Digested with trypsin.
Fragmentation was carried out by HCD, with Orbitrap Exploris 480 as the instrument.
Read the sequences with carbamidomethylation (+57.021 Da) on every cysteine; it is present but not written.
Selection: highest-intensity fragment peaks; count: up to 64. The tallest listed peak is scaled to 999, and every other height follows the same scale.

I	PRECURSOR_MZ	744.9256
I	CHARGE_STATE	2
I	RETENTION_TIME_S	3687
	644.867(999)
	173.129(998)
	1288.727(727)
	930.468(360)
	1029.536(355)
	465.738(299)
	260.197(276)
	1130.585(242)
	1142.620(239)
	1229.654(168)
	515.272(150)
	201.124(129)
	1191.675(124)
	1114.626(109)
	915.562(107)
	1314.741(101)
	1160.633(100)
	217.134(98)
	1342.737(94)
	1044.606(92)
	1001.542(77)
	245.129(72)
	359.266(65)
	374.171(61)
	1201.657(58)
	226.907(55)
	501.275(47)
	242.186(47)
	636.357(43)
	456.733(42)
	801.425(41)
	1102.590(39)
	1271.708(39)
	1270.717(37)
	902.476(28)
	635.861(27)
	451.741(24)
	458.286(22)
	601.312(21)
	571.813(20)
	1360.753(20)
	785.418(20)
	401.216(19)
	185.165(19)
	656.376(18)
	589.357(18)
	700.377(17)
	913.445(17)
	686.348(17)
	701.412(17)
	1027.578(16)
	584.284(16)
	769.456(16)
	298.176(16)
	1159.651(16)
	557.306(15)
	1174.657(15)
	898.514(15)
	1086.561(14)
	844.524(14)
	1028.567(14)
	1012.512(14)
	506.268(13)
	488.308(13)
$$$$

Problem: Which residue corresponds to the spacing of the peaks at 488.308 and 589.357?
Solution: The gap equals 101.049 and corresponds to threonine (T), which has a residue mass of 101.048.

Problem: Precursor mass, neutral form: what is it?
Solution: Taking the proton mass 1.00728 off the m/z and then multiplying by 2 gives 1487.837 Da.

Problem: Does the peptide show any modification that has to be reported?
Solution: Modifications to report: none.

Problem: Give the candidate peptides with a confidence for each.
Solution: SIPFEARVTEVLK
P(correct): 99%

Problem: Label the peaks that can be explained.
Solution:
y2 260.197
y3 359.266
y4 488.308
y5 589.357
y7 844.524
y8 915.562
y8^2+ 458.286
y9 1044.606
y10 1191.675
y11 1288.727
y11^2+ 644.867
y12^2+ 701.412
b2 201.124
b3 298.176
b7 801.425
b7^2+ 401.216
b9 1001.542
b9^2+ 501.275
b10 1130.585
b11 1229.654
b12 1342.737
y2-18 242.186
y9-17 1027.578
y10-17 1174.657
y11-18 1270.717
y11-17 1271.708
y11-18^2+ 635.861
y11-17^2+ 636.357
a2 173.129
a10 1102.590
a11 1201.657
a12 1314.741
int PF-28 217.134
int PF 245.129
int PFE 374.171
int PFEAR 601.312
int PFEARV 700.377